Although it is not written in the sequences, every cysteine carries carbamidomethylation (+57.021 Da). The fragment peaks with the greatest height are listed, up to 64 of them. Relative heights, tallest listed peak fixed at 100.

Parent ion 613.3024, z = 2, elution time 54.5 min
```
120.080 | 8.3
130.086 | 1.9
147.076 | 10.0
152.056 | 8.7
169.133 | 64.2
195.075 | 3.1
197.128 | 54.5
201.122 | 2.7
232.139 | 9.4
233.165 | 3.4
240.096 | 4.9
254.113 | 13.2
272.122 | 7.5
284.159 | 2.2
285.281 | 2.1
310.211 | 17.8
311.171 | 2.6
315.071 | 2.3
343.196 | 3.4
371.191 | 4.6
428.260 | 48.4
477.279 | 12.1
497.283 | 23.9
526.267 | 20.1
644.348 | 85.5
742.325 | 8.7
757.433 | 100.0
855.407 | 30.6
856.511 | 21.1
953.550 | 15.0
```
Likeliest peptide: SSPVLFS[+79.9663]PVGR (secure)
Calculated monoisotopic mass: 1224.5904 Da
Error: -0.1 ppm
Matched intensity: 91%
Bond coverage: 6 of 10
Specificity: one end was not made by the enzyme
Marked peaks: {"immonium F": 120.080, "a2": 147.076, "internal PV-CO": 169.133, "internal PV": 197.128, "y2": 232.139, "b3-H2O": 254.113, "b3": 272.122, "internal SPV": 284.159, "internal PVL": 310.211, "internal FS[+79.9663]": 315.071, "a4": 343.196, "b4": 371.191, "y4": 428.260, "y9-H3PO4++": 477.279, "y5-H3PO4": 497.283, "y9++": 526.267, "y6-H3PO4": 644.348, "y6": 742.325, "y7-H3PO4": 757.433, "y7": 855.407, "y9-H3PO4": 953.550}

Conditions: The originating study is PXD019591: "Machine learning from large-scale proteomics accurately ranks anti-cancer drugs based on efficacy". Source organism: Homo sapiens. Conditions of this sample: material: cancer cell line. Protease: trypsin. What were the spectra measured on? Q Exactive Plus.